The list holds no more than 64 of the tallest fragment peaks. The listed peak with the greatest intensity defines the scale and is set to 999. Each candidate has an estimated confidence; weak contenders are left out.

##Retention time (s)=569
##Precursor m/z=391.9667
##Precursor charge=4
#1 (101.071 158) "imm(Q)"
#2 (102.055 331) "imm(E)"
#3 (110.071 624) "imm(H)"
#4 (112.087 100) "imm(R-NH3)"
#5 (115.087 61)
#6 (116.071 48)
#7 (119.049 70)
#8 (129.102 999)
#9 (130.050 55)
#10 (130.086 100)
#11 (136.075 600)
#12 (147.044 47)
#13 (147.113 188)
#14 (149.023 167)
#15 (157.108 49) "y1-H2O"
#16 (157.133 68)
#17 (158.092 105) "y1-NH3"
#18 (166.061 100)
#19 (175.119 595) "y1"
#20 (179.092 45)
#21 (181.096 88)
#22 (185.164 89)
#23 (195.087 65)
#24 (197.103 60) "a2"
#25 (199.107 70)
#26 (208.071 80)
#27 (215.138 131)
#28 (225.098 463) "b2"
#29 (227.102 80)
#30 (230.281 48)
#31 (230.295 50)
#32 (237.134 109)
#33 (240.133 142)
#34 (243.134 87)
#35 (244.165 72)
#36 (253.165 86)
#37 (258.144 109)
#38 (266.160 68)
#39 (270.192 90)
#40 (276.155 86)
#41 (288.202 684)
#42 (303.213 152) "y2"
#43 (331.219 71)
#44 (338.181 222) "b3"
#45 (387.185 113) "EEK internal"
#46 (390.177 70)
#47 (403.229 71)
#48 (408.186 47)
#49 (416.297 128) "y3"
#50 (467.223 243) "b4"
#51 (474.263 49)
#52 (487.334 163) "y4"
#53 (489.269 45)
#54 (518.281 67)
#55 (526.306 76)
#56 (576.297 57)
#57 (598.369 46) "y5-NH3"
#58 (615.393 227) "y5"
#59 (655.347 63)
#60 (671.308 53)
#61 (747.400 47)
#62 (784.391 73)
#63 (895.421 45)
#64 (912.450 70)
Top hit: SHLEPEEKQALKR
Reliability: 99%
Other candidates: none
Modified residues: none | Formula: C67H113N21O22 | Precursor mass error: +0.5 ppm | Share of listed intensity explained: 40% | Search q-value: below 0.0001 | Organism: Homo sapiens

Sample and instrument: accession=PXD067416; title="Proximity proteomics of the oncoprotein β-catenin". The sample was taken from Homo sapiens. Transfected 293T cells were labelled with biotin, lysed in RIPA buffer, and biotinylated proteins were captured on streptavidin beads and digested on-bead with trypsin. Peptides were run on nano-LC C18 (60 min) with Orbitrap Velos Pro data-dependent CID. Sample details: strain: HEK293T; material: cells, streptavidin pull-down of biotinylated proteins; treatment: biotin; dose: 500 µM biotin; time: 3 h biotin labelling; medium: DMEM with 10% fetal bovine serum. For digestion, trypsin was used. Fragmentation by HCD; spectra measured on LTQ Orbitrap Velos.